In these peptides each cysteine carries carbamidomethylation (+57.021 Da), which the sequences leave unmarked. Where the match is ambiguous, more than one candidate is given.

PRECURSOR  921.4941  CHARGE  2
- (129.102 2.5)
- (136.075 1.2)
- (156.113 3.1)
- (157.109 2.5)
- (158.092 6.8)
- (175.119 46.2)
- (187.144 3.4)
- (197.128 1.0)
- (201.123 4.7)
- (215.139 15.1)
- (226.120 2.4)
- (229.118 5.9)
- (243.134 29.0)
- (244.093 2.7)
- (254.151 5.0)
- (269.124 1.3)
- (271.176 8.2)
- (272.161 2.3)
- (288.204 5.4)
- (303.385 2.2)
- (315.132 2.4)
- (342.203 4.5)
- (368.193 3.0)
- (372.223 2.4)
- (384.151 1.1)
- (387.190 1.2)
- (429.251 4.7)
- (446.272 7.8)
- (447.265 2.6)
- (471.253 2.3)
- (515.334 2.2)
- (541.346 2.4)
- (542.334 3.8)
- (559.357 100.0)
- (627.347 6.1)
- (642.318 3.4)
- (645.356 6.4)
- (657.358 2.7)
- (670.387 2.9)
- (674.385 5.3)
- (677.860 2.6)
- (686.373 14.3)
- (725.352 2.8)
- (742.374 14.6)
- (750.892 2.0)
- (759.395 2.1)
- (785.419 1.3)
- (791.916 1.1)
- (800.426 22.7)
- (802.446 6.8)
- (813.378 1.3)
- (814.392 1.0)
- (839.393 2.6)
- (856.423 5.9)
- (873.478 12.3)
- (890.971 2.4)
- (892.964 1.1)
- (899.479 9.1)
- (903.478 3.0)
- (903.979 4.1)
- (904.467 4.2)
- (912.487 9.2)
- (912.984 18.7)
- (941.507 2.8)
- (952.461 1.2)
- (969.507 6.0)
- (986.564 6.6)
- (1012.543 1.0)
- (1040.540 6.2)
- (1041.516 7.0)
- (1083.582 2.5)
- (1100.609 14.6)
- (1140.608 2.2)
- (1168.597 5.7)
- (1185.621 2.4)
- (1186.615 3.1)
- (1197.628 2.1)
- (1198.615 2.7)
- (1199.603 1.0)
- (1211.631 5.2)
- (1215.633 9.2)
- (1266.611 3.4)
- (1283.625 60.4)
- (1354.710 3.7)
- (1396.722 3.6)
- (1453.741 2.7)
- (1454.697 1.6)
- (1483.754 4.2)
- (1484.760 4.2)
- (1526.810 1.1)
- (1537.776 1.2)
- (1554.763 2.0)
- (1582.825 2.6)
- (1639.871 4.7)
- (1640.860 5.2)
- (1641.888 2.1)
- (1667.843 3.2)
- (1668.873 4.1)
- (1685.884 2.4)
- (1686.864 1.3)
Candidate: LEVERDNLAQDLGTLR
Confidence: near certain, 99%
Mass error: +5.1 ppm
Intensity explained: 82%
Cleavages seen: 14 of 15
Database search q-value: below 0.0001
Species: Felis catus
Neutral mass: 1840.974 Da
Explained peaks: 157.109 y1-H2O, 158.092 y1-NH3, 175.119 y1, 201.123 internal-EV-CO, 215.139 a2, 229.118 internal-EV, 243.134 b2, 244.093 internal-QD, 254.151 internal-LGT-H2O, 271.176 y2-NH3, 272.161 internal-LGT, 288.204 y2, 315.132 internal-AQD, 342.203 b3, 372.223 y3-NH3, 387.190 internal-DLGT, 429.251 y4-NH3, 446.272 y4, 541.346 y5-H2O, 542.334 y5-NH3, 559.357 y5, 627.347 b5, 642.318 b11 2+, 657.358 y6-NH3, 674.385 y6, 677.860 y12-NH3 2+, 686.373 y12 2+, 725.352 b6-NH3, 742.374 b6, 750.892 y13 2+, 785.419 y7-NH3, 791.916 y14-NH3 2+, 800.426 y14 2+, 802.446 y7, 839.393 b7-NH3, 856.423 b7, 873.478 y8, 912.487 parent-H2O 2+, 912.984 parent-NH3 2+, 941.507 a8, 969.507 b8, 986.564 y9, 1012.543 a9, 1040.540 b9, 1083.582 y10-NH3, 1100.609 y10, 1140.608 a10, 1168.597 b10, 1197.628 y11-H2O, 1198.615 y11-NH3, 1215.633 y11, 1283.625 b11, 1354.710 y12-NH3, 1453.741 b13, 1483.754 y13-NH3, 1484.760 y13-NH3 M+1, 1582.825 y14-NH3

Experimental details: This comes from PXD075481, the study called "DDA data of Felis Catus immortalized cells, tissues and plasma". Sample origin: Felis catus. Recorded for this sample: material: brain tissue; health: healthy. Protease: trypsin. The fragmentation method was HCD, and the measurements were made on Q Exactive HF.